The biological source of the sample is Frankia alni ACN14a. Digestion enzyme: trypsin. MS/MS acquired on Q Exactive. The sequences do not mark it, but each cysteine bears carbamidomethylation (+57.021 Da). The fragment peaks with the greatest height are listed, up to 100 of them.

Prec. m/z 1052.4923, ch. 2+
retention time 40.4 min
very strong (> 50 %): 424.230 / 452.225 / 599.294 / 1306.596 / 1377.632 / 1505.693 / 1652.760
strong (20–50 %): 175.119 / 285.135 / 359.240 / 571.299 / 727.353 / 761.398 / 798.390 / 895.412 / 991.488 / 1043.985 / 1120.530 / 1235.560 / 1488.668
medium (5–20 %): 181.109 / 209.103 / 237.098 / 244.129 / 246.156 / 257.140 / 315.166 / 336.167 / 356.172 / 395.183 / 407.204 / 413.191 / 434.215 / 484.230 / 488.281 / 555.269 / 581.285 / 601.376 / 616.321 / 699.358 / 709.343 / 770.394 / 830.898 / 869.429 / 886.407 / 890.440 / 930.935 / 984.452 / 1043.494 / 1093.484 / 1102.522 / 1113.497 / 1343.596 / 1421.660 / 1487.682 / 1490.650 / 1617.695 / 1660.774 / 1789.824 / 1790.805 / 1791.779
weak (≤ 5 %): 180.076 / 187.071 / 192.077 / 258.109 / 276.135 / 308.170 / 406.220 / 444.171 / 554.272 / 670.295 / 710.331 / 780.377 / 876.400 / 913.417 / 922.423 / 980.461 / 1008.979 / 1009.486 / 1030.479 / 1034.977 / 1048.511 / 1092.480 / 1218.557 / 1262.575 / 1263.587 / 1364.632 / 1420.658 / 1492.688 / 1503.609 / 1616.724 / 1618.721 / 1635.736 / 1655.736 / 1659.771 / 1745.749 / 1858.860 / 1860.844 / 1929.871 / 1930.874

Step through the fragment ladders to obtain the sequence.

The precursor has m/z 1052.4923 and charge 2+, which gives a neutral mass of 2102.970 Da.

y ions in order from the C-terminus, measured from water plus a proton (19.018):
y1 175.119: +156.101 = R
y2 246.156: +71.037 = A
y3 359.240: +113.084 = L/I
y4 488.281: +129.041 = E
y6 761.398: +273.117 = a mass that would fit C(+57.02) + L/I, or S + W
y7 890.440: +129.042 = E
y8 991.488: +101.048 = T
y9 1120.530: +129.042 = E
y10 1235.560: +115.030 = D
y11 1306.596: +71.036 = A
y12 1377.632: +71.036 = A
y13 1505.693: +128.061 = Q
y14 1652.760: +147.067 = F
y15 1789.824: +137.064 = H
y16 1860.844: +71.020 = A
From the final y ion to the full peptide (MH+): 243.13 = a mass that would fit D + K, or R + S

The b series goes from the N-terminus, and its starting value is a proton (1.007):
b(n) 244.129: +243.122 = a mass that would fit D + K, or R + S
b(n) 315.166: +71.037 = A
b(n) 452.225: +137.059 = H
b(n) 599.294: +147.069 = F
b(n) 727.353: +128.059 = Q
b(n) 798.390: +71.037 = A
b(n) 869.429: +71.039 = A
b(n) 984.452: +115.023 = D
b(n) 1113.497: +129.045 = E
b(n) 1343.596: +230.099 = a mass that would fit E + T, or M + V
b(n) 1503.609: +160.013 = C(+57.02)
b(n) 1745.749: +242.140 = a mass that would fit E + L/I, or K + N
b(n) 1929.871: +184.122 = a mass that would fit A + L/I
What remains between the final b ion and the whole peptide (MH+, less water)? 156.10 = R

Across the two ladders, b 1503.609 to the complement of y 488.281: 113.09 = L/I

These singly charged ions give only part of the sequence: [243.122 Da]AHFQAADETECLELAR. Read L as L or I.

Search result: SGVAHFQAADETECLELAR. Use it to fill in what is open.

SGV accounts for the 243.122 gap (calc. 243.122).
Its calculated mass is 2102.969 Da, and the precursor gives 2102.970.

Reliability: 0.99
Peak annotations: y(1) at 175.119; AH-CO internal at 181.109; AD internal at 187.071; AH internal at 209.103; b(3) at 244.129; y(2) at 246.156; HF-CO internal at 257.140; AAD internal at 258.109; FQ internal at 276.135; HF internal at 285.135; VAH internal at 308.170; b(4) at 315.166; AHF internal at 356.172; y(3) at 359.240; HFQ internal at 413.191; a(5) at 424.230; b(5)-H2O at 434.215; b(5) at 452.225; AHFQ internal at 484.230; y(4) at 488.281; a(6) at 571.299; b(6)-H2O at 581.285; b(6) at 599.294; a(7) at 699.358; b(7)-H2O at 709.343; b(7)-NH3 at 710.331; b(7) at 727.353; y(6) at 761.398; a(8) at 770.394; b(8)-H2O at 780.377; b(8) at 798.390; b(9) at 869.429; y(15)-H2O^2 at 886.407; y(7) at 890.440; y(15)^2 at 895.412; y(16)-NH3^2 at 922.423; y(16)^2 at 930.935; y(17)^2 at 980.461; b(10) at 984.452; y(8) at 991.488; y(18)^2 at 1008.979; y(18)^2 isotope at 1009.486; prec-H2O^2 at 1043.494; prec-NH3^2 at 1043.985; y(9)-H2O at 1102.522; b(11) at 1113.497; y(9) at 1120.530; y(10) at 1235.560; y(11) at 1306.596; b(13) at 1343.596; y(12) at 1377.632; y(13)-H2O at 1487.682; y(13)-NH3 at 1488.668; b(14) at 1503.609; y(13) at 1505.693; y(14)-NH3 at 1635.736; y(14) at 1652.760; b(16) at 1745.749; y(15) at 1789.824; y(16) at 1860.844; b(18) at 1929.871; b(18) isotope at 1930.874